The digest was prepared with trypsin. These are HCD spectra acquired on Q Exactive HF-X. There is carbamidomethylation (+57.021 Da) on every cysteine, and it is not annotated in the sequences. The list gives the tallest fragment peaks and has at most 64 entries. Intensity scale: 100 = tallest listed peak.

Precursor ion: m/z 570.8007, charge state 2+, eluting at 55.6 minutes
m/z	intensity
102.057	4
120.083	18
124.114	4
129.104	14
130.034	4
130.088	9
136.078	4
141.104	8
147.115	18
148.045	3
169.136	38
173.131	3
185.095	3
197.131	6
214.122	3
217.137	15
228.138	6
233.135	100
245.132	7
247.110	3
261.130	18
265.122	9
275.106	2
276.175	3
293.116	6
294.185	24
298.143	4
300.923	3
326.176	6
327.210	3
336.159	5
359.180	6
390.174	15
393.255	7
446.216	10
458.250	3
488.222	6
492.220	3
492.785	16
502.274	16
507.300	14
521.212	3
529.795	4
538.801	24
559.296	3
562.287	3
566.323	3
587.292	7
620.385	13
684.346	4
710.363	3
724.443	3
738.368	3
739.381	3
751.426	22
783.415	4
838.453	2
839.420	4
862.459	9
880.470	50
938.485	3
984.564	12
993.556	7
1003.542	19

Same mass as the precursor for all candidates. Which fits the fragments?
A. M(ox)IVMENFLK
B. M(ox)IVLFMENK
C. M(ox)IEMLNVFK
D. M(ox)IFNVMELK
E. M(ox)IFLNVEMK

C, i.e. M(ox)IEMLNVFK. b and y ion matches: 4 for A, 4 for B, 11 for C, 4 for D and 4 for E.

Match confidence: 99%
Peak assignments: 102.057 E immonium | 120.083 F immonium | 129.104 y1-H2O | 130.088 y1-NH3 | 147.115 y1 | 197.131 b2-CH4SO | 214.122 int. NV | 228.138 int. LN | 233.135 a2 | 261.130 b2 | 276.175 y2-H2O | 294.185 y2 | 326.176 b3-CH4SO | 327.210 int. LNV | 359.180 int. MLN | 390.174 b3 | 393.255 y3 | 458.250 int. MLNV | 488.222 int. EMLN | 507.300 y4 | 521.212 b4 | 538.801 precursor-CH4SO++ | 562.287 precursor-NH3++ | 620.385 y5 | 684.346 b6-CH4SO | 751.426 y6 | 783.415 b7-CH4SO | 862.459 y7-H2O | 880.470 y7 | 993.556 y8